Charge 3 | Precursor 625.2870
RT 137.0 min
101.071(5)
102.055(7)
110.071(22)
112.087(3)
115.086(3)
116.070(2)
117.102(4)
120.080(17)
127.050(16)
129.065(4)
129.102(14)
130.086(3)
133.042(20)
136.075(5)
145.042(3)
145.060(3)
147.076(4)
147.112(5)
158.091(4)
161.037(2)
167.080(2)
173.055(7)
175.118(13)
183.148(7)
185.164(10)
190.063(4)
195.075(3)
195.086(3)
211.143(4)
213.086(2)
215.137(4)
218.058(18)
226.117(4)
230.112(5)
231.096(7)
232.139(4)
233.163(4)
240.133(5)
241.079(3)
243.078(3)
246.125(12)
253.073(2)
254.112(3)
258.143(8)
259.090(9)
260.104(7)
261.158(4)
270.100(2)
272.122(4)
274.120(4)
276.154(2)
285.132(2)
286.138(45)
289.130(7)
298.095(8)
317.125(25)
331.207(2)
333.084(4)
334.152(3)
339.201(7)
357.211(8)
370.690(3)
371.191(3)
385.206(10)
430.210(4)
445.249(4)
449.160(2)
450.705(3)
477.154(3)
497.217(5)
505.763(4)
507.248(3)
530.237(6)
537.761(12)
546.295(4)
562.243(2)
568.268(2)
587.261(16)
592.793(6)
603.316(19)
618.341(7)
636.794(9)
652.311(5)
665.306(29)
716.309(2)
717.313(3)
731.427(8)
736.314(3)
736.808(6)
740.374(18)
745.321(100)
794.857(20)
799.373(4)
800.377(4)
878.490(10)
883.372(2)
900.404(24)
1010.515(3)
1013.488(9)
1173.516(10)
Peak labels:
  175.118 y1
  232.139 y2
  331.207 y3
  445.249 y4
  546.295 y5
  603.316 y6
  740.374 y7
  370.690 y7++
  900.404 y8
  450.705 y8++
  1013.488 y9
  507.248 y9++
  1173.516 y10
  587.261 y10++
  636.794 y11++
  665.306 y12++
  745.321 y13++
  794.857 y14++
  530.237 y14+++
  173.055 b2
  286.138 b3
  385.206 b4
  158.091 y1-NH3
  883.372 y8-NH3
  736.314 y13-H2O++
  736.808 y13-NH3++
  145.060 a2
  258.143 a3
  357.211 a4
  190.063 int. C(cam)G-CO
  195.086 int. HG
  218.058 int. C(cam)G
  246.125 int. C(cam)I-CO
  260.104 int. VC(cam)
  270.100 int. C(cam)H-CO
  274.120 int. C(cam)I
  298.095 int. C(cam)H
  317.125 int. VC(cam)G
  430.210 int. LVC(cam)G
  477.154 int. C(cam)GVC(cam)
  110.071 imm H
  112.087 imm R-NH3
  133.042 imm C(cam)
Proposed peptide: GDLVC(cam)GVC(cam)IC(cam)HGTNVGR (0.99)
Modified residues: carbamidomethylation on C5, carbamidomethylation on C8 and carbamidomethylation on C10
Elemental formula: C74H124N26O25S3
Calculated mass: 1872.8393 Da
Error: -0.1 ppm
Intensity explained: 65%
From protein: Integrin beta (bma-pat-3, A0A0K0JT35)
Location: 499-515
Precursor neutral mass: 1872.839 Da
Order taken from the database: G1-D2

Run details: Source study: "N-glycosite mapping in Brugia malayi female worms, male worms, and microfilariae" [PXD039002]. The sample material stems from Brugia malayi. The study maps N-linked glycosylation sites across the proteome of the filarial parasite Brugia malayi at three host stages: adult female worms, adult male worms and microfilariae. Tryptic peptides were deglycosylated with PNGase F in 18O water, either without enrichment (total) or after Fbs1-GYR enrichment of N-glycopeptides. Each stage sample was a pooled lysate analysed in technical triplicate. Conditions of this sample: material: whole worms; time: adult male; treatment: PNGase F deglycosylation in 18O water; extract: total tryptic peptides (no enrichment). Cleaved with trypsin. What were the spectra measured on? Q Exactive.